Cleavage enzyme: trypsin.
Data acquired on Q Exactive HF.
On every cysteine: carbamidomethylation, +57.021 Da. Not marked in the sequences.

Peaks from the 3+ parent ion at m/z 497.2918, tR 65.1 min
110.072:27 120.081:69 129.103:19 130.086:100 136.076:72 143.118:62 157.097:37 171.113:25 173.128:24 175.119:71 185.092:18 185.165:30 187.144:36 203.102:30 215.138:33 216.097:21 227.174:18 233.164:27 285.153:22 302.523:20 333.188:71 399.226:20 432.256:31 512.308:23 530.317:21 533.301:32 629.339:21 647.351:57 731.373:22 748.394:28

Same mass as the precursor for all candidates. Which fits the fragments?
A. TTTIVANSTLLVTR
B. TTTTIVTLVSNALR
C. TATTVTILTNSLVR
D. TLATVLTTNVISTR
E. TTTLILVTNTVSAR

Final answer: E, TTTLILVTNTVSAR. The matched b and y ions number 2 for A, 2 for B, 1 for C, 2 for D and 8 for E.

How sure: very high, 99%
Annotation: 175.12 -> y1 | 185.09 -> b2-H2O | 187.14 -> internal TL-CO | 203.10 -> b2 | 215.14 -> internal TL | 216.10 -> internal TN | 227.17 -> internal LI | 333.19 -> y3 | 399.23 -> b4-H2O | 432.26 -> y4 | 512.31 -> b5-H2O | 530.32 -> b5 | 533.30 -> y5 | 629.34 -> y6-H2O | 647.35 -> y6 | 731.37 -> y7-NH3 | 748.39 -> y7